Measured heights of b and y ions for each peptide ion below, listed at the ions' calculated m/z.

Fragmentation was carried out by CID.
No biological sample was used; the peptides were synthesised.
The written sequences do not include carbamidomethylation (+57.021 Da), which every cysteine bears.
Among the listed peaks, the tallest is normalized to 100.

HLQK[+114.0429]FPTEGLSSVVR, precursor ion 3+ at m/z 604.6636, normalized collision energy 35
175.1190[2.0] "y1+"
251.1503[22.0] "b2+"
274.1874[6.0] "y2+"
311.1770[2.0] "b4++"
373.2558[8.0] "y3+"
379.2088[9.0] "b3+"
384.7112[13.0] "b5++"
423.7376[1.0] "y8++"
433.2376[17.0] "b6++"
460.2878[30.0] "y4+"
474.2614[13.0] "y9++"
483.7614[24.0] "b7++"
522.7878[61.0] "y10++"
547.3198[84.0] "y5+"
548.2827[98.0] "b8++"
576.7935[13.0] "b9++"
596.3220[9.0] "y11++"
621.3467[13.0] "b4+"
633.3355[28.0] "b10++"
660.4039[22.0] "y6+"
676.8515[10.0] "b11++"
717.4254[100.0] "y7+"
720.3675[8.0] "b12++"
768.4152[64.0] "b5+"
769.9017[38.0] "b13++"
781.4203[18.0] "y13++"
819.4359[7.0] "b14++"
837.9623[6.0] "y14++"
846.4680[45.0] "y8+"
865.4679[1.0] "b6+"
947.5156[11.0] "y9+"
966.5156[2.0] "b7+"
1044.5684[24.0] "y10+"
1191.6368[2.0] "y11+"

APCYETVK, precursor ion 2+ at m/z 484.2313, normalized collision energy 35
169.0972[2.0] "b2+"
329.1278[4.0] "b3+"
347.2289[3.0] "y3+"
400.1864[19.0] "y6++"
448.7128[100.0] "y7++"
476.2715[3.0] "y4+"
621.2337[2.0] "b5+"
639.3348[11.0] "y5+"
799.3655[22.0] "y6+"
821.3498[1.0] "b7+"
896.4182[2.0] "y7+"

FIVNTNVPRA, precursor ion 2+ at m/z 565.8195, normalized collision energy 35
246.1561[2.0] "y2+"
261.1598[49.0] "b2+"
343.2088[100.0] "y3+"
360.2282[14.0] "b3+"
435.7432[27.0] "y8++"
442.2773[17.0] "y4+"
474.2711[5.0] "b4+"
492.2853[5.0] "y9++"
521.2957[24.0] "b9++"
556.3202[92.0] "y5+"
575.3188[4.0] "b5+"
657.3679[18.0] "y6+"
689.3617[9.0] "b6+"
771.4108[74.0] "y7+"
788.4301[42.0] "b7+"
870.4792[94.0] "y8+"
885.4828[2.0] "b8+"
983.5632[2.0] "y9+"

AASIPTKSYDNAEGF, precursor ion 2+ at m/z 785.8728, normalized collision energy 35
230.1135[2.0] "b3+"
343.1976[12.0] "b4+"
352.1503[6.0] "y3+"
423.1874[3.0] "y4+"
537.2303[4.0] "y5+"
541.2980[1.0] "b6+"
566.2513[2.0] "y10++"
574.7828[4.0] "b11++"
610.3013[10.0] "b12++"
614.7776[33.0] "y11++"
652.2573[7.0] "y6+"
669.3930[4.0] "b7+"
671.3197[8.0] "y12++"
674.8226[45.0] "b13++"
703.3333[18.0] "b14++"
714.8357[8.0] "y13++"
750.3542[2.0] "y14++"
756.4250[5.0] "b8+"
815.3206[3.0] "y7+"
902.3527[6.0] "y8+"
919.4883[10.0] "b9+"
1030.4476[2.0] "y9+"
1034.5153[9.0] "b10+"
1131.4952[3.0] "y10+"
1148.5582[11.0] "b11+"
1219.5953[21.0] "b12+"
1228.5481[100.0] "y11+"
1348.6379[6.0] "b13+"

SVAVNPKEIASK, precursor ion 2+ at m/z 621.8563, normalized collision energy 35
187.1077[6.0] "b2+"
234.1448[1.0] "y2+"
258.1448[23.0] "b3+"
305.1819[2.0] "y3+"
357.2133[14.0] "b4+"
418.2660[2.0] "y4+"
443.7533[54.0] "y8++"
493.2875[31.0] "y9++"
528.8060[23.0] "y10++"
547.3086[2.0] "y5+"
548.8035[1.0] "b11++"
886.4993[100.0] "y8+"
938.5306[1.0] "b9+"
985.5677[8.0] "y9+"
1009.5677[2.0] "b10+"
1056.6047[7.0] "y10+"
1096.5997[2.0] "b11+"

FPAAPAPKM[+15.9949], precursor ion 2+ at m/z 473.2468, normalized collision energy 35
166.0532[8.0] "y1+"
245.1284[11.0] "b2+"
280.1490[11.0] "y5++"
316.1656[13.0] "b3+"
387.2027[51.0] "b4+"
391.2010[27.0] "y3+"
399.7126[39.0] "y8++"
462.2381[2.0] "y4+"
555.2925[10.0] "b6+"
559.2908[100.0] "y5+"
630.3279[13.0] "y6+"
701.3651[25.0] "y7+"
780.4403[18.0] "b8+"
798.4178[2.0] "y8+"

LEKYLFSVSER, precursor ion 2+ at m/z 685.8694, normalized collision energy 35
243.1339[3.0] "b2+"
304.1616[1.0] "y2+"
371.2289[8.0] "b3+"
391.1936[9.0] "y3+"
490.2620[8.0] "y4+"
534.2922[36.0] "b4+"
564.8060[100.0] "y9++"
577.2940[37.0] "y5+"
629.3273[13.0] "y10++"
647.3763[24.0] "b5+"
724.3624[71.0] "y6+"
794.4447[17.0] "b6+"
837.4465[80.0] "y7+"
881.4767[4.0] "b7+"
980.5452[5.0] "b8+"
1000.5098[88.0] "y8+"
1067.5771[1.0] "b9+"
1128.6047[12.0] "y9+"
1196.6198[3.0] "b10+"

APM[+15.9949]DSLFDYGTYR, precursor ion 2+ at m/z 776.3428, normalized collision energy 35
316.1326[2.0] "b3+"
338.1823[4.0] "y2+"
431.1595[12.0] "b4+"
439.2299[6.0] "y3+"
496.2514[29.0] "y4+"
518.1915[10.0] "b5+"
561.2667[2.0] "y9++"
631.2756[15.0] "b6+"
659.3148[91.0] "y5+"
692.2979[18.0] "y11++"
740.8243[100.0] "y12++"
893.3710[31.0] "b8+"
921.4101[78.0] "y7+"
1034.4941[31.0] "y8+"
1056.4343[9.0] "b9+"
1113.4557[2.0] "b10+"
1121.5262[25.0] "y9+"
1214.5034[4.0] "b11+"
1236.5531[26.0] "y10+"
1377.5668[4.0] "b12+"
1383.5885[10.0] "y11+"

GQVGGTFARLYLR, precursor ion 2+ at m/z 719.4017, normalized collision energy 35
285.1557[4.6] "b3+"
288.2030[9.2] "y2+"
342.1772[3.4] "b4+"
396.2480[2.3] "y6++"
399.1987[2.3] "b5+"
437.7301[3.4] "b9++"
451.2664[21.8] "y3+"
469.7822[11.5] "y7++"
494.2722[2.3] "b10++"
520.3060[4.6] "y8++"
548.8167[10.3] "y9++"
564.3504[46.0] "y4+"
575.8038[2.3] "b11++"
577.3275[19.5] "y10++"
626.8617[19.5] "y11++"
632.3458[3.4] "b12++"
647.3148[3.4] "b7+"
690.8909[6.9] "y12++"
791.4886[6.9] "y6+"
874.4530[27.6] "b9+"
938.5571[4.6] "y7+"
987.5370[16.1] "b10+"
1039.6047[1.1] "y8+"
1096.6262[4.6] "y9+"
1150.6003[23.0] "b11+"
1153.6477[8.0] "y10+"
1252.7161[2.3] "y11+"
1263.6844[100.0] "b12+"

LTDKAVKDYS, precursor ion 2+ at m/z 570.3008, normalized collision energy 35
215.1390[6.0] "b2+"
269.1132[10.7] "y2+"
330.1660[3.6] "b3+"
384.1401[1.2] "y3+"
405.7214[7.1] "y7++"
436.2478[7.1] "b8++"
458.2609[6.0] "b4+"
463.2349[19.0] "y8++"
512.2351[22.6] "y4+"
513.7587[22.6] "y9++"
517.7795[100.0] "b9++"
529.2980[14.3] "b5+"
611.3035[16.7] "y5+"
628.3665[31.0] "b6+"
682.3406[22.6] "y6+"
756.4614[11.9] "b7+"
810.4356[11.9] "y7+"
871.4883[10.7] "b8+"
925.4625[15.5] "y8+"
1026.5103[2.4] "y9+"
1034.5516[2.4] "b9+"